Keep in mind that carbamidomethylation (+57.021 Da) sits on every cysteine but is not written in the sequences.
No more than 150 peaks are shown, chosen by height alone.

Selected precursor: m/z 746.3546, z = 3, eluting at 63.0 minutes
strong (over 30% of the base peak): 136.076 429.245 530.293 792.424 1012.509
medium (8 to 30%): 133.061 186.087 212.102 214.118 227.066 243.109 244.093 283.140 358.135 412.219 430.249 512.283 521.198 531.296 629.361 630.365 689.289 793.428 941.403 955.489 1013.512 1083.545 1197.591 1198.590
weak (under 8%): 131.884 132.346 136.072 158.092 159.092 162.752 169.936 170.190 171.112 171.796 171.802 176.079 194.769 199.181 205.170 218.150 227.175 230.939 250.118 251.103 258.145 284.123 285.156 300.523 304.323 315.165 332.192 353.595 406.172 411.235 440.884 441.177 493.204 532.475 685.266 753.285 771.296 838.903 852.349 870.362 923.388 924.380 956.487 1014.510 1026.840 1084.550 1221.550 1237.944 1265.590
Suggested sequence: DQNYYSVAVNAGYYVTPNAK - confident
PTMs: none | Chemical formula: C101H145N25O33 | Calculated monoisotopic mass: 2236.0437 Da | Precursor mass error: -0.8 ppm | Intensity explained: 83% | Cleavages seen: 16 of 19 | Source protein: Protease 7 (ompT, P09169) | Species: Escherichia coli
Interpreted peaks:
- 429.245: y4
- 136.076: imm. Y
- 792.424: y7
- 530.293: y5
- 1012.509: y9
- 244.093: b2
- 629.361: y6
- 412.219: y4-NH3
- 1013.512: y9+i
- 793.428: y7+i
- 521.198: b4
- 430.249: y4+i
- 358.135: b3
- 531.296: y5+i
- 955.489: y8
- 186.087: int NA
- 1197.591: y11
- 941.403: b8
- 243.109: int QN
- 214.118: int VN
- 630.365: y6+i
- 1083.545: y10
- 512.283: y5-H2O
- 1198.590: y11+i
- 283.140: int PNA
- 227.066: b2-NH3
- 212.102: int PN
- 441.177: int NYY
- 753.285: b6-H2O
- 852.349: b7-H2O
- 1014.510: y9+2i
- 924.380: b8-NH3
- 1084.550: y10+i
- 870.362: b7
- 251.103: int YS
- 956.487: y8+i
- 771.296: b6
- 218.150: y2
- 406.172: int QNY
- 332.192: y3
- 158.092: int NA-CO
- 315.165: y3-NH3
- 411.235: y4-H2O
- 923.388: b8-H2O
- 493.204: a4
- 285.156: int AVN
- 258.145: int SVA
- 171.112: int VA

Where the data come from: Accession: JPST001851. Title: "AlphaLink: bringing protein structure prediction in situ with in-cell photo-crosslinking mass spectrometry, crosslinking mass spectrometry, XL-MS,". Sample source (organism): Escherichia coli. Sample conditions: run type: fraction series; strain: K12; material: cells; treatment: photo-leucine labelling and in-cell UV crosslinking; dose: 0.75 mM photo-leucine; time: 22 h growth; medium: M9 minimal medium with 0.2% glucose; extract: membrane fraction, crosslinked peptides enriched by SCX and SEC; fraction: SCX20_SEC10. Protease for the digest: trypsin. Tandem mass spectra were obtained on Orbitrap Fusion Lumos.